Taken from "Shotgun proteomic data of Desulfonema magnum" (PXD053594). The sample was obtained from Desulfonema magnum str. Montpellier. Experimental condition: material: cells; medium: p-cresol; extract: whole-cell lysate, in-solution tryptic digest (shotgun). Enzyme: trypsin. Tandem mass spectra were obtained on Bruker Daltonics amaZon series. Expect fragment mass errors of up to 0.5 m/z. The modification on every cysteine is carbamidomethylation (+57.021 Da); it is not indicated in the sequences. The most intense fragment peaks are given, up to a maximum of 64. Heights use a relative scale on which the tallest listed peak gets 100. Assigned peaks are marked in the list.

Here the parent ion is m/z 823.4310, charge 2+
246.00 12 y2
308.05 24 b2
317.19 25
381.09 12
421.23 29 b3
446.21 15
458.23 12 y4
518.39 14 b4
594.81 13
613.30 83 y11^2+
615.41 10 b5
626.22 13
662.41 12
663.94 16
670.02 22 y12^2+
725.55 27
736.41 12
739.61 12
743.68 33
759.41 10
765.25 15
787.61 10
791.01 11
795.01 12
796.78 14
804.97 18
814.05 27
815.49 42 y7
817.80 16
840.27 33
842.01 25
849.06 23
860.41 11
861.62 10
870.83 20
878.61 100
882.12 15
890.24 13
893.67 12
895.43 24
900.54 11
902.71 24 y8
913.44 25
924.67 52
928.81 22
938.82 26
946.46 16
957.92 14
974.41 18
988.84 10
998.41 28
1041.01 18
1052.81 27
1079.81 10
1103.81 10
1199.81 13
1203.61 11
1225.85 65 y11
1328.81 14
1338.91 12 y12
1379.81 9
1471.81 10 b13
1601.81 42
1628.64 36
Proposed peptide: FCLPPESIEDLVAR
Confidence: very high
Could also be: nothing close
Modified residues: only the fixed ones
Monoisotopic mass: 1644.8181 Da
Explained intensity: 26%
Bond coverage: 9 of 13
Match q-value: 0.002
From protein: 4-hydroxybutyryl-CoA dehydratase (dnm_056620, A0A975GQ26)
Position in protein: 73-86
Protein's organism: Desulfonema magnum
Neutral mass: 1644.847 Da
Residues the ladder does not order: F1-C2, I8-D10, L11-V12